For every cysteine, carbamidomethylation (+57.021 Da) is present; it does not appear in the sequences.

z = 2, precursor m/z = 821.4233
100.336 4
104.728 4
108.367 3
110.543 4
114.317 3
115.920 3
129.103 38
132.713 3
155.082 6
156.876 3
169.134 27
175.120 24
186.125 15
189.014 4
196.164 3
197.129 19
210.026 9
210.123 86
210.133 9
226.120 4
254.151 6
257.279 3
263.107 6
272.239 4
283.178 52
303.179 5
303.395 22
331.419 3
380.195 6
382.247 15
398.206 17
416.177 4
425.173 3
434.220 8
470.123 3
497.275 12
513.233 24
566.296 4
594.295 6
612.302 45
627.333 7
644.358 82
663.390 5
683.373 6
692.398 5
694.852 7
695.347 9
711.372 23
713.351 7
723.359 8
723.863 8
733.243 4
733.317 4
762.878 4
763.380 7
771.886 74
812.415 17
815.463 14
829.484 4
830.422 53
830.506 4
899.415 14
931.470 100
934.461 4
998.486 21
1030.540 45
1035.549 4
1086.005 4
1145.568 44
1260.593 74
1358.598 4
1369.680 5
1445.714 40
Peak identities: int. PG (155.082) | a2+ (169.134) | y1+ (175.120) | int. GK (186.125) | b2+ (197.129) | b3+ (254.151) | int. PGK (283.178) | y2+ (303.179) | b4+ (382.247) | int. PGKD (398.206) | int. GKDD (416.177) | y3+ (434.220) | b5+ (497.275) | int. PGKDD (513.233) | b6-H2O+ (594.295) | b6+ (612.302) | y5-NH3+ (627.333) | y5+ (644.358) | a7+ (683.373) | y12++ (694.852) | y12++ M+1 (695.347) | b7+ (711.372) | y13++ (723.359) | y13++ M+1 (723.863) | y14-H2O++ (762.878) | y14-NH3++ (763.380) | y14++ (771.886) | b8+ (812.415) | y7+ (830.422) | y8+ (931.470) | b10+ (998.486) | y9+ (1030.540) | y10+ (1145.568) | y11+ (1260.593) | y13+ (1445.714)
Possible sequences: {"VPGKDDVTGEPLMQR": "almost certain"}
Modifications: none | Formula: C69H116N20O24S | Calculated mass: 1640.8192 Da | Mass error: +7.8 ppm | Bond coverage: 12 of 14 | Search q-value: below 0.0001 | Organism: Drosophila melanogaster | Residues whose order the peaks leave open: G9-E10, P11-L12

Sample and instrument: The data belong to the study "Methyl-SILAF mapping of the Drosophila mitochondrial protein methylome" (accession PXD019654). Species sampled: Drosophila melanogaster. The peptides result from digestion with trypsin. Tandem mass spectra were obtained by HCD.